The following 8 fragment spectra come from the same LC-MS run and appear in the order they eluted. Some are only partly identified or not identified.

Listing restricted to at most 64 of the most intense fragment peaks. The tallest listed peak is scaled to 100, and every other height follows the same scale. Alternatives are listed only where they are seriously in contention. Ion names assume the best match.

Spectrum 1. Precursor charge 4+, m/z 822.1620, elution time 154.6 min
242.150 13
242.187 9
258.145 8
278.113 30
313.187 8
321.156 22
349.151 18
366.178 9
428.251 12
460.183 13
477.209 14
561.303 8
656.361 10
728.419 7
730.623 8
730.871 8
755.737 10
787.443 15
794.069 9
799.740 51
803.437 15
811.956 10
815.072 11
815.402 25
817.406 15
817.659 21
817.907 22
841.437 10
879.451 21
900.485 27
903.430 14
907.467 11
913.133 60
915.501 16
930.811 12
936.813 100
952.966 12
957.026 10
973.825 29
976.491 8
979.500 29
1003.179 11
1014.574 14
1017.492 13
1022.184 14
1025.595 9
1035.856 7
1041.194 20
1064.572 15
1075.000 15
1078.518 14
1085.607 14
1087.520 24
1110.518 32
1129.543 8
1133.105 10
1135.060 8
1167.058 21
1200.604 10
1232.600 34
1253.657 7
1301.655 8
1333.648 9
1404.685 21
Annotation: 787.443 (y(7)), 915.501 (y(8) +Q), 1014.574 (y(9) +V), 1085.607 (y(10) +A), 728.419 (y(13)++ +LEK), 900.485 (y(17)++), 957.026 (y(18)++ +I), 1064.572 (y(20)++ +SQ), 1133.105 (y(21)++ +H), 755.737 (y(21)+++), 841.437 (y(24)+++ +DAA), 879.451 (y(25)+++ +N), 913.133 (y(26)+++ +T), 936.813 (y(27)+++ +A), 979.500 (y(28)+++ +Q), 1003.179 (y(29)+++ +A), 1022.184 (y(30)+++ +G), 1041.194 (y(31)+++ +G), 278.113 (b(3) +YGG), 349.151 (b(4) +A), 477.209 (b(5) +Q), 460.183 (b(5)-NH3), 321.156 (a(4)), 817.406 (precursor-H2O++++), 817.659 (precursor-NH3++++), 242.150 (internal-QI), 258.145 (internal-EK), 428.251 (internal-EKAV), 817.907 (precursor-NH3++++ iso1)
Candidate sequences:
- YGGAQATNDAAHSQISAADLEKAVQAQADKVR as its M+1 isotope (confidence 0.95)

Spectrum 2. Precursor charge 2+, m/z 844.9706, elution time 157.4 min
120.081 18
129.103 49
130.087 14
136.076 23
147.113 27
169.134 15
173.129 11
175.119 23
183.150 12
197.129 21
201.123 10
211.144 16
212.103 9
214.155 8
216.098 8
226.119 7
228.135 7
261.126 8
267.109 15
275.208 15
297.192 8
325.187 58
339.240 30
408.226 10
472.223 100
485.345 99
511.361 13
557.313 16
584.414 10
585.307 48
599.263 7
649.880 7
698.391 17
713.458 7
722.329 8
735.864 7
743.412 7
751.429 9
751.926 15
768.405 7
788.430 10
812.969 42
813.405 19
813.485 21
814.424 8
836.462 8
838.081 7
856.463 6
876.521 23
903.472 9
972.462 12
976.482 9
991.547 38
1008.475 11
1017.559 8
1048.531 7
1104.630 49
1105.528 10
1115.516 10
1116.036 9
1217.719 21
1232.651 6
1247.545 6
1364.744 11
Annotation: 147.113 (y(1) +K), 275.208 (y(2) +K), 485.345 (y(4) +PL), 584.414 (y(5) +V), 713.458 (y(6) +E), 876.521 (y(7) +Y), 991.547 (y(8) +D), 1104.630 (y(9) +L), 1217.719 (y(10) +I), 1364.744 (y(11) +M[Oxidation]), 197.129 (b(2) +[Delta:H(2)C(2)]-LG), 325.187 (b(3) +Q), 472.223 (b(4) +M[Oxidation]), 585.307 (b(5) +I), 698.391 (b(6) +L), 976.482 (b(8) +DY), 1105.528 (b(9) +E), 129.103 (y(1)-H2O), 130.087 (y(1)-NH3), 408.226 (b(4)-CH4SO), 169.134 (a(2)), 297.192 (a(3)), 557.313 (a(5)), 812.969 (precursor-CH4SO++), 836.462 (precursor-NH3++), 183.150 (internal-PL-CO), 211.144 (internal-PL), 261.126 (internal-M[Oxidation]I), 339.240 (internal-PLK), 136.076 (immonium Y)
Candidate sequences:
- [Delta:H(2)C(2)]-LGQM[Oxidation]ILDYEVPLKK (confidence 0.85)
Error: +2.8 ppm

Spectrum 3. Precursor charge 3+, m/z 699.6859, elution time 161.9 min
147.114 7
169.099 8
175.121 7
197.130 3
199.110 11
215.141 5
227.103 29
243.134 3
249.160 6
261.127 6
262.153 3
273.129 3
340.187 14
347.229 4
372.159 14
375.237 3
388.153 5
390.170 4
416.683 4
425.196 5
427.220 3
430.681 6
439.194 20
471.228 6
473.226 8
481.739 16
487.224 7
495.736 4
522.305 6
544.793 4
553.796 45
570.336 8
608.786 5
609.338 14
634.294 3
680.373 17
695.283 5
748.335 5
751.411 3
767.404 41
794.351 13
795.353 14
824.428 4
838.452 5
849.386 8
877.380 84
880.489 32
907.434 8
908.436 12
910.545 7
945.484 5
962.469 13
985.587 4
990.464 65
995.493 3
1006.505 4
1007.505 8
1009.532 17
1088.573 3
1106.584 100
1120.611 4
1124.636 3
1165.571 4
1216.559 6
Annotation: 175.121 (y(1) +R), 262.153 (y(2) +S), 375.237 (y(3) +L), 522.305 (y(4) +F), 609.338 (y(5) +S), 680.373 (y(6) +A), 767.404 (y(7) +S), 880.489 (y(8) +L), 1009.532 (y(9) +E), 1106.584 (y(10) +P), 553.796 (y(10)++), 634.294 (b(5)), 748.335 (b(6) +N), 877.380 (b(7) +E), 439.194 (b(7)++), 990.464 (b(8) +I), 495.736 (b(8)++), 1216.559 (b(10) +PE), 608.786 (b(10)++), 1088.573 (y(10)-H2O), 544.793 (y(10)-H2O++), 430.681 (b(7)-NH3++), 487.224 (b(8)-NH3++), 849.386 (a(7)), 962.469 (a(8)), 199.110 (internal-PE-CO), 215.141 (internal-EI-CO), 227.103 (internal-PE), 243.134 (internal-EI), 340.187 (internal-EIP), 427.220 (internal-PELS), 471.228 (internal-QRGE)
Candidate sequences:
- YQRGENEIPELSASFLSR as its M+1 isotope (confidence 0.99)

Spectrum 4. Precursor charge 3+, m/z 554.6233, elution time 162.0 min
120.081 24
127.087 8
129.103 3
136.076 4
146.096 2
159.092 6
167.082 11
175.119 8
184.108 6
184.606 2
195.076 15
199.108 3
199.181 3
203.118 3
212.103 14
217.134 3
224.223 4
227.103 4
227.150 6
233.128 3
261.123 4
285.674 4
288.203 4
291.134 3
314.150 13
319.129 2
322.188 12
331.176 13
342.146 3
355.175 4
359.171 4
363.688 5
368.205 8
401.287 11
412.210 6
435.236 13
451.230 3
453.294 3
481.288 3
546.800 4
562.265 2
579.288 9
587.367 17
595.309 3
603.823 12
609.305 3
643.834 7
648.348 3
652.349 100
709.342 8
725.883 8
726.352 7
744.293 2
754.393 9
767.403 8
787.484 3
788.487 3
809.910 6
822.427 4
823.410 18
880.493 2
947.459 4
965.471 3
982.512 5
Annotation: 175.119 (y(1) +R), 322.188 (y(2) +F), 451.230 (y(3) +E), 579.288 (y(4) +Q), 726.352 (y(5) +F), 823.410 (y(6) +P), 412.210 (y(6)++), 546.800 (y(8)++ +RI), 603.823 (y(9)++ +N), 652.349 (y(10)++ +P), 435.236 (y(10)+++), 725.883 (y(11)++ +F), 754.393 (y(12)++ +G), 212.103 (b(2) +[Delta:H(2)C(2)]-QG), 359.171 (b(3) +F), 363.688 (b(6)++ +PNR), 562.265 (y(4)-NH3), 595.309 (y(9)-NH3++), 643.834 (y(10)-NH3++), 195.076 (b(2)-NH3), 342.146 (b(3)-NH3), 709.342 (b(6)-NH3), 355.175 (b(6)-NH3++), 822.427 (b(7)-NH3), 127.087 (a(1)), 184.108 (a(2)), 331.176 (a(3)), 368.205 (internal-PNR), 481.288 (internal-PNRI), 120.081 (immonium F)
Candidate sequences:
- [Delta:H(2)C(2)]-QGFPNRIPFQEFR (confidence 0.85)
Error: +0.4 ppm

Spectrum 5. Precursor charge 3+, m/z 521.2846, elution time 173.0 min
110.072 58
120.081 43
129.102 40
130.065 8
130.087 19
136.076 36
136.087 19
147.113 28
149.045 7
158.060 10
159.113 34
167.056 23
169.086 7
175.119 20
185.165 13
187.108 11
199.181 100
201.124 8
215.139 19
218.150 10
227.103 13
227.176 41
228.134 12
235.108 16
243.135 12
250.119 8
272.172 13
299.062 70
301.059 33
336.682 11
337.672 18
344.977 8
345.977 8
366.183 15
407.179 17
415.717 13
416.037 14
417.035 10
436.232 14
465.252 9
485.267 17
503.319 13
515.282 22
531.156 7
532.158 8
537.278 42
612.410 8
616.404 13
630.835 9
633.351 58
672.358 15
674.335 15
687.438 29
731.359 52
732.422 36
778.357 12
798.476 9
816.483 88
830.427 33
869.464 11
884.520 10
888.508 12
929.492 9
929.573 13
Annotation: 175.119 (y(1) +R), 436.232 (y(3) +FN), 537.278 (y(4) +T), 674.335 (y(5) +H), 337.672 (y(5)++), 731.359 (y(6) +G), 366.183 (y(6)++), 830.427 (y(7) +V), 415.717 (y(7)++), 929.492 (y(8) +V), 465.252 (y(8)++), 407.179 (b(3) +[Delta:H(2)C(2)]-HGW), 633.351 (b(5) +LL), 732.422 (b(6) +V), 888.508 (b(8) +VG), 136.087 (a(1)), 515.282 (precursor-H2O+++), 110.072 (immonium H), 120.081 (immonium F)
Candidate sequences:
- [Delta:H(2)C(2)]-HGWLLVVGHTFNR (confidence 0.75)

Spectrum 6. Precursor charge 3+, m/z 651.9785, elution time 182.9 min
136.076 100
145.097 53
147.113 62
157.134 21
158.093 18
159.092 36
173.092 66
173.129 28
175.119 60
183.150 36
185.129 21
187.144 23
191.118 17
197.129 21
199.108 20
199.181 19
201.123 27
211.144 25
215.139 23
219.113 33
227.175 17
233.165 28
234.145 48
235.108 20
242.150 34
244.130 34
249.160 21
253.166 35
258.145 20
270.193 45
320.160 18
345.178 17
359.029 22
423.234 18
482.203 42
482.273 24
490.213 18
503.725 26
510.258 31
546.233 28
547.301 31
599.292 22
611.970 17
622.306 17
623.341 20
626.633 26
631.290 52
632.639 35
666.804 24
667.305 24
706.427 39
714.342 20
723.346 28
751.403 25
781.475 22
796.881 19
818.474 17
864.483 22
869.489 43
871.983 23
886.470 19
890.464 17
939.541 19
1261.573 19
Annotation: 147.113 (y(1) +K), 234.145 (y(2) +S), 510.258 (y(4) +FE), 623.341 (y(5) +I), 751.403 (y(6) +Q), 864.483 (y(7) +L), 270.193 (b(2) +IR), 482.273 (b(4) +PD), 345.178 (y(3)-H2O), 173.092 (y(3)-H2O++), 253.166 (b(2)-NH3), 175.119 (b(3)-H2O++)
Candidate sequences:
- IRPDDALQQLQIFESK, carrying an iron(III) ion in place of three protons (+52.911 Da) at an undetermined site (confidence 0.90)

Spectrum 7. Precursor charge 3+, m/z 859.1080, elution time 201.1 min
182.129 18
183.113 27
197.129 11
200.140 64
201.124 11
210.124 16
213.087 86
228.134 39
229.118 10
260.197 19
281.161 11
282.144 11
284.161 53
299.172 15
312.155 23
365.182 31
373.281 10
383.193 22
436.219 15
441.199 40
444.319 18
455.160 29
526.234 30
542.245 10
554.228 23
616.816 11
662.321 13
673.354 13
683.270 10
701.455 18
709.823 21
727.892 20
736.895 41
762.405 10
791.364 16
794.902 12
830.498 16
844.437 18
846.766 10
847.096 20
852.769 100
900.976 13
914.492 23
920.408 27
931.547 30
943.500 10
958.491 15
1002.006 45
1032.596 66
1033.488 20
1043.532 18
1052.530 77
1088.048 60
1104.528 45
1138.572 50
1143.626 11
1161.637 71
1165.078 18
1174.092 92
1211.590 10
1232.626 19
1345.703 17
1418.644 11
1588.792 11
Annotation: 662.321 (y(7)), 791.364 (y(8) +E), 920.408 (y(9) +E), 1033.488 (y(10) +I), 1104.528 (y(11) +A), 1232.626 (y(12) +K), 616.816 (y(12)++), 1345.703 (y(13) +I), 673.354 (y(13)++), 1588.792 (y(15) +QD), 794.902 (y(15)++), 844.437 (y(16)++ +V), 900.976 (y(17)++ +L), 958.491 (y(18)++ +D), 1002.006 (y(19)++ +S), 1052.530 (y(20)++ +T), 1088.048 (y(21)++ +A), 1138.572 (y(22)++ +T), 1174.092 (y(23)++ +A), 228.134 (b(2) +QV), 299.172 (b(3) +A), 1043.532 (y(20)-H2O++), 1165.078 (y(23)-H2O++), 210.124 (b(2)-H2O), 281.161 (b(3)-H2O), 282.144 (b(3)-NH3), 383.193 (b(4)-NH3), 1211.590 (b(12)-H2O), 762.405 (b(15)-H2O++), 200.140 (a(2)), 852.769 (precursor-H2O+++), 201.124 (internal-DL-CO), 229.118 (internal-DL)
Candidate sequences:
- QVATATSDLVQDIKAIEEQSAGGSR as its M+1 isotope (confidence 0.99)

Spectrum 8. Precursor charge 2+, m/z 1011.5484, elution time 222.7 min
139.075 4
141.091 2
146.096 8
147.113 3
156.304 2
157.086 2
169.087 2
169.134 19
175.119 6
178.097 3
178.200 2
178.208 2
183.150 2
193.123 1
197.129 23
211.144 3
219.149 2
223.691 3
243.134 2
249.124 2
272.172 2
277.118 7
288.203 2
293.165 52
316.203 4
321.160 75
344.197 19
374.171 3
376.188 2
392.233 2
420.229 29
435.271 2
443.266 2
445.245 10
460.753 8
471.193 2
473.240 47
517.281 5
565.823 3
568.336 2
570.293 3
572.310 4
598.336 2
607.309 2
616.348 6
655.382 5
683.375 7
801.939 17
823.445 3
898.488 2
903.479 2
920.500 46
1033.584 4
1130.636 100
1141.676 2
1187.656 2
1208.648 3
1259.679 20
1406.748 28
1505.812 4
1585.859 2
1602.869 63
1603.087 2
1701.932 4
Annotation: 175.119 (y(1) +R), 288.203 (y(2) +L), 435.271 (y(3) +F), 598.336 (y(4) +Y), 823.445 (y(6) +PQ), 920.500 (y(7) +P), 1033.584 (y(8) +L), 1130.636 (y(9) +P), 565.823 (y(9)++), 1259.679 (y(10) +E), 1406.748 (y(11) +F), 1505.812 (y(12) +V), 1602.869 (y(13) +P), 801.939 (y(13)++), 1701.932 (y(14) +V), 321.160 (b(2) +[Delta:H(2)C(2)]-FF), 420.229 (b(3) +V), 517.281 (b(4) +P), 616.348 (b(5) +V), 903.479 (y(7)-NH3), 146.096 (a(1)), 293.165 (a(2)), 392.233 (a(3)), 169.134 (internal-VP-CO), 183.150 (internal-PL-CO), 197.129 (internal-VP), 211.144 (internal-PL), 249.124 (internal-FE-CO), 277.118 (internal-FE), 344.197 (internal-FVP), 374.171 (internal-FEP), 376.188 (internal-VFE), 443.266 (internal-FVPV), 473.240 (internal-PVFE), 570.293 (internal-PVFEP), 683.375 (internal-PVFEPL)
Candidate sequences:
- [Delta:H(2)C(2)]-FFVPVFEPLPPQYFLR (confidence 0.90)
Error: +0.4 ppm

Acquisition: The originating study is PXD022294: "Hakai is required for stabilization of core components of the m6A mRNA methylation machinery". The sample comes from Drosophila melanogaster. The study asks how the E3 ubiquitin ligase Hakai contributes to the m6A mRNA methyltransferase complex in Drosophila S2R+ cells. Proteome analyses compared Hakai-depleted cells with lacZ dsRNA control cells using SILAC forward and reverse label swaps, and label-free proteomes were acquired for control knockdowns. Sample details: strain: S2R+; material: cells; genotype: control knockdown (lacZ dsRNA). Enzymatic digestion was performed using trypsin. Spectra were acquired by HCD fragmentation; the instrument was Q Exactive Plus.